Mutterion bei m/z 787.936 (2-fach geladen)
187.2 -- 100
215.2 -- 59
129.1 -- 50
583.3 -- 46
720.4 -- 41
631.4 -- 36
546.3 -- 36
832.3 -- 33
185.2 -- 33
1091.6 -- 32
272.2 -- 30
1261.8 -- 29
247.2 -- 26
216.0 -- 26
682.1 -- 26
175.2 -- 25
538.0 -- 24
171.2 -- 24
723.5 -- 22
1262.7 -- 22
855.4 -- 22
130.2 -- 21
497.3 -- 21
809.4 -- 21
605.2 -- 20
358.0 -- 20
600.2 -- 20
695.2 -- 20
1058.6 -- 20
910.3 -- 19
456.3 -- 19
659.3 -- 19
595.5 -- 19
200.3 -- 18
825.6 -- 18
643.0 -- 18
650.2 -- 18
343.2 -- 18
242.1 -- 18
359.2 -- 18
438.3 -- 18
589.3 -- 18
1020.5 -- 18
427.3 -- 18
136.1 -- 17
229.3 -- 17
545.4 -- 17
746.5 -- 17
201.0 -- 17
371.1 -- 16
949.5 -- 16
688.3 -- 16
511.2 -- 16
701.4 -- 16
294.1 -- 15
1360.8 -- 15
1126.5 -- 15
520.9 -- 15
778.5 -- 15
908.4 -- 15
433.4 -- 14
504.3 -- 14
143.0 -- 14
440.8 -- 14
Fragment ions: [(175.2, "y1"), (272.2, "y2"), (583.3, "y5"), (720.4, "y6"), (949.5, "y8"), (1020.5, "y9"), (1091.6, "y10"), (546.3, "y10^2"), (1261.8, "y12"), (631.4, "y12^2"), (1360.8, "y13"), (215.2, "b2"), (855.4, "b9"), (545.4, "b11^2"), (723.5, "b8-17"), (187.2, "a2"), (343.2, "a4"), (456.3, "a5"), (1262.7, "y12 13C")]
Leading candidate: TLVGIAANDHPTLPR, probability 99%
PTMs: none
Molecular formula: C69H115N21O21
From protein: Monoacylglycerol lipase (MSMEG_0220, A0QNZ7)
Organism: Mycolicibacterium smegmatis
Observed mass: 1573.857 Da

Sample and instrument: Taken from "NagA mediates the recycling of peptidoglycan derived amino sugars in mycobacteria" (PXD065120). Source species: Mycolicibacterium smegmatis. Experimental condition: material: whole cells; medium: Middlebrook 7H9; time: mid-exponential phase (OD600 0.8); genotype: wild type. Protease used: trypsin. Mass spectrometer: Orbitrap Fusion. The fragment scans are low resolution (about ±0.5 m/z).